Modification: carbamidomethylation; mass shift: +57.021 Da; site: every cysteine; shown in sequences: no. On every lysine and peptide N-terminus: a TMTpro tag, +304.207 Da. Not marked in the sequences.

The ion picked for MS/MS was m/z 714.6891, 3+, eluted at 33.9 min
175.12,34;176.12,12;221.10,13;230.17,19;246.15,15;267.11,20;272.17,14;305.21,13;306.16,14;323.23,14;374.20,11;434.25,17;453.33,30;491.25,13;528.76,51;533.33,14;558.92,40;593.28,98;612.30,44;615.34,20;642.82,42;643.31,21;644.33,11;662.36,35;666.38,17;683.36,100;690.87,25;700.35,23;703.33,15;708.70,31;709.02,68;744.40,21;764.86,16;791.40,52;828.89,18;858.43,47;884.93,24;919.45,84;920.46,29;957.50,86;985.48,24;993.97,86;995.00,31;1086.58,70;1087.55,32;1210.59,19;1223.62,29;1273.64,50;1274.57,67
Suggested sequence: EVEEQHEVNEQLQAR
Est. probability: 99%
Mods: only the fixed ones; Elemental formula: C83[13C]7H145N25[15N]2O33; Calculated mass: 2141.0674 Da; Precursor mass error: -10.2 ppm; Explained intensity: 49%; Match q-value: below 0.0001; Protein match: Cingulin (CGN, Q9P2M7); Protein positions: 1134-1148
Peak assignments: y(1) 175.12, y(2) 246.15, whole tag 305.21, b(1) 434.25, b(6)++ 528.76, b(2) 533.33, b(7)++ 593.28, y(10)++ 612.30, y(5) 615.34, b(8)++ 642.82, b(3) 662.36, p-H2O+++ 708.70, p-NH3+++ 709.02, y(6) 744.40, b(4) 791.40, y(7) 858.43, b(12)++ 884.93, b(5) 919.45, y(8) 957.50, y(10) 1223.62

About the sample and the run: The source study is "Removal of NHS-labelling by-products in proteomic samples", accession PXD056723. Species in the dataset: Homo sapiens and Bos taurus. Tryptic digests labelled with TMTpro, quenched/treated with Tris, hydroxylamine or methylamine (or methanol, ammonium hydroxide for protein mix, 3 h); channels pooled and phosphopeptides enriched with magnetic Zr IMAC beads; LC-MS/MS on Orbitrap Ascend. Experimental condition: strain: Expi293; material: cell line tryptic peptides; treatment: Tris quench. Cleavage enzyme: trypsin. Mass spectrometer: Orbitrap Ascend. Fragmentation method: HCD.